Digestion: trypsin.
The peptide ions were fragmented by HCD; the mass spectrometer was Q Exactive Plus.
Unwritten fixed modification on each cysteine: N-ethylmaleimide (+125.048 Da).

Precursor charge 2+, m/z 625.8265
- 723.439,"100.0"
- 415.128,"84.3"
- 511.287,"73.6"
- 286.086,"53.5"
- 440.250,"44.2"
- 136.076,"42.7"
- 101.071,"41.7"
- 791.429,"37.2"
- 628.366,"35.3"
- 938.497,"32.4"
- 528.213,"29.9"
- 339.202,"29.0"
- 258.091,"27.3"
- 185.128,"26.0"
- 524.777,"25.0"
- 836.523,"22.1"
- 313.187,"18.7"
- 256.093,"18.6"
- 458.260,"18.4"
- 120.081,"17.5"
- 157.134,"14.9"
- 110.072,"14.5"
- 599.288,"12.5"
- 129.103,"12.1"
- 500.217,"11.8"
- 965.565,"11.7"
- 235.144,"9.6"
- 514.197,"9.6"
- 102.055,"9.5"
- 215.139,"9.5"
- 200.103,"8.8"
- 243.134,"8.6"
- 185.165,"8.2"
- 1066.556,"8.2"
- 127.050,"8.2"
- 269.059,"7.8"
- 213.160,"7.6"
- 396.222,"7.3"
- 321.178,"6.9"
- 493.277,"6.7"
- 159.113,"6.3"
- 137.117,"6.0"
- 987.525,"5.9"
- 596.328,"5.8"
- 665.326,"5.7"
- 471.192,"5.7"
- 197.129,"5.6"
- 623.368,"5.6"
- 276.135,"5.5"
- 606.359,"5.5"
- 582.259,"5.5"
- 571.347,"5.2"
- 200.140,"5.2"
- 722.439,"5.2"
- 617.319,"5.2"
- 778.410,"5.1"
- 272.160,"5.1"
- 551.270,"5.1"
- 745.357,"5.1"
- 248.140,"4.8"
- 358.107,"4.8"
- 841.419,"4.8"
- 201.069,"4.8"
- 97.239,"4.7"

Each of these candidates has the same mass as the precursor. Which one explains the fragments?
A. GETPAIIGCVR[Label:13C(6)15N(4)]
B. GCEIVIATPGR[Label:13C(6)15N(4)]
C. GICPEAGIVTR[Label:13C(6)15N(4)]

B fits best. Tally of matched b and y ions: 1 for A, 10 for B and 1 for C.

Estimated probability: 0.99
Fragment ions:
* 102.055 = imm. E
* 185.128 = y1
* 185.165 = int IV-CO
* 213.160 = int IV
* 215.139 = int EI-CO
* 243.134 = int EI
* 258.091 = a2
* 286.086 = b2
* 339.202 = y3
* 358.107 = int CE
* 415.128 = b3
* 440.250 = y4
* 471.192 = int CEI
* 493.277 = y5-H2O
* 500.217 = a4
* 511.287 = y5
* 528.213 = b4
* 606.359 = y6-H2O
* 617.319 = parent-NH3(2+)
* 723.439 = y7
* 836.523 = y8
* 965.565 = y9